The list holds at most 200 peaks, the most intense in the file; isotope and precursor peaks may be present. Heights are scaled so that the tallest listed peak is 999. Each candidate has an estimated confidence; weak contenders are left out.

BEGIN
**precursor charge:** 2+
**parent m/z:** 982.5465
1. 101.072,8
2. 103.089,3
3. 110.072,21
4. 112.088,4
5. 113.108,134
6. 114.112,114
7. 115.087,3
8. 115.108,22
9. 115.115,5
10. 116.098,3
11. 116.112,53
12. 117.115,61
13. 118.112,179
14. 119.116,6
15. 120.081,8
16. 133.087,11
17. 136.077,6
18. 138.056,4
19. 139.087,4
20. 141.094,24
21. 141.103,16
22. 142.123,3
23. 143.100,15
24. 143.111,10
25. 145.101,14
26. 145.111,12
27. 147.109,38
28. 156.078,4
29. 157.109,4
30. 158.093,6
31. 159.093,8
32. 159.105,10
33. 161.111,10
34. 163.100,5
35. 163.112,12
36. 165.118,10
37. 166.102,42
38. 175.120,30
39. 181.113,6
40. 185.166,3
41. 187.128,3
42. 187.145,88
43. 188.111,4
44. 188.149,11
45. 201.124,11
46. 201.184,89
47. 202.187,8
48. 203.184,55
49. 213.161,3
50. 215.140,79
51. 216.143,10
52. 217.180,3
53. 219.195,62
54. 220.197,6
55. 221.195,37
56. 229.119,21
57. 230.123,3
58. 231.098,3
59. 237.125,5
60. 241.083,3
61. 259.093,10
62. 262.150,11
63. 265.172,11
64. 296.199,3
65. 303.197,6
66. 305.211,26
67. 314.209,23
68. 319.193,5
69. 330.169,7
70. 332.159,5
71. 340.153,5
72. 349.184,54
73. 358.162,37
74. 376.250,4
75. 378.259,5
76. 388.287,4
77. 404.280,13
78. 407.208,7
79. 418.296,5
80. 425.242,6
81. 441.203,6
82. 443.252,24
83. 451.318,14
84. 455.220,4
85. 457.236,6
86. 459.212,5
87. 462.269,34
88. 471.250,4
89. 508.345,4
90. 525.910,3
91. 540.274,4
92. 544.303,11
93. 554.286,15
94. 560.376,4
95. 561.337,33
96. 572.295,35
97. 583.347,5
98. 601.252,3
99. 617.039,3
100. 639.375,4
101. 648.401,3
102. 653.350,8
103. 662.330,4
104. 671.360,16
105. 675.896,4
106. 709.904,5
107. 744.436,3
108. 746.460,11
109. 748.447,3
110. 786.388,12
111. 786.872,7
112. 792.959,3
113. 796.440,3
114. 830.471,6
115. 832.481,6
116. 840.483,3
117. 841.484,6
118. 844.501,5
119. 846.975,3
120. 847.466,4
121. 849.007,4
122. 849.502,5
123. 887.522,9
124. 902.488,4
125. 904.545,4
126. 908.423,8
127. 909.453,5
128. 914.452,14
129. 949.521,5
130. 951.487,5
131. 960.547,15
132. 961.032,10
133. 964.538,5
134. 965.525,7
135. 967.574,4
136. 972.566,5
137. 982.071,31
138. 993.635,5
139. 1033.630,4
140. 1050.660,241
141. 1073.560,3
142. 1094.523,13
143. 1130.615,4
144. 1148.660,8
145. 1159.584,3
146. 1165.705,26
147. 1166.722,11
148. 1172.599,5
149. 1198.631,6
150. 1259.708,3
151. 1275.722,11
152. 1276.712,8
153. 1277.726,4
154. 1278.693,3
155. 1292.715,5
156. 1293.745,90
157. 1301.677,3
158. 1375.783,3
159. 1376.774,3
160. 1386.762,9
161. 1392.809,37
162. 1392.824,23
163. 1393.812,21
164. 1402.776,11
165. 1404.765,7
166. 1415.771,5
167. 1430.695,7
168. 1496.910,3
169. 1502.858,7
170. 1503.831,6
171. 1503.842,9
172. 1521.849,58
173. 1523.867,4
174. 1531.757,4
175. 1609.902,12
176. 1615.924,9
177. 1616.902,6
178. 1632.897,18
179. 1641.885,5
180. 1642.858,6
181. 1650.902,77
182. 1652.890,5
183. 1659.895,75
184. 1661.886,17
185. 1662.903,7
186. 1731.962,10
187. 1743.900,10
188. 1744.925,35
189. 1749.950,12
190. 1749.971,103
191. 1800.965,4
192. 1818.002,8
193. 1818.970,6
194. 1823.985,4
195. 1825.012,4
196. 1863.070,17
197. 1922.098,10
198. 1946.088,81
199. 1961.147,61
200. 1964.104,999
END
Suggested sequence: TIVEEVQDGK[iTRAQ8plex]VISSR (prob. 0.99)
Chemical formula: C77[13C]7H146N23[15N]O29
Measured neutral mass: 1963.078 Da
Residues whose order the peaks leave open: none
Explained peaks: 1964.104 is prec, 1050.660 is y7, 118.112 is reporter, 113.108 is reporter, 114.112 is reporter, 1749.971 is y13, 1293.745 is y9, 187.145 is a2, 215.140 is b2, 1650.902 is y12, 117.115 is reporter, 1521.849 is y11, 349.184 is y3, 116.112 is reporter, 1392.809 is y10, 358.162 is VEE internal, 572.295 is b5, 462.269 is y4, 561.337 is y5, 175.120 is y1, 305.211 is cleaved tag, 443.252 is b4, 314.209 is b3, 115.108 is reporter, 1393.812 is y10 13C, 1632.897 is y12-H2O, 1863.070 is y14, 671.360 is b6, 554.286 is b5-H2O, 914.452 is b8, 262.150 is y2, 544.303 is a5, 188.149 is a2 13C, 1731.962 is y13-H2O, 216.143 is b2 13C, 1503.842 is y11-H2O, 1615.924 is b12, 101.072 is Imm-Q, 1148.660 is y8-NH3, 653.350 is b6-H2O, 119.116 is reporter, 425.242 is b4-H2O, 158.093 is y1-NH3, 340.153 is VEE-H2O internal, 993.635 is y6, 332.159 is y3-NH3, 583.347 is y8(2+), 115.115 is reporter, 112.088 is Imm-R-NH3, 1033.630 is y7-NH3, 471.250 is IVEE internal, 157.109 is y1-H2O, 1375.783 is y10-NH3, 296.199 is b3-H2O

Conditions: The origin of the sample is Homo sapiens. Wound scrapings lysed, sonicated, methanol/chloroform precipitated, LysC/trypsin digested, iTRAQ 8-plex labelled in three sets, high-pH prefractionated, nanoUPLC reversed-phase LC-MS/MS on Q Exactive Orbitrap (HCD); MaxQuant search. The sample was digested using trypsin. Run on Q Exactive. These are deconvoluted peaks, so an ion of higher charge, the precursor included, can appear at its 1+ m/z.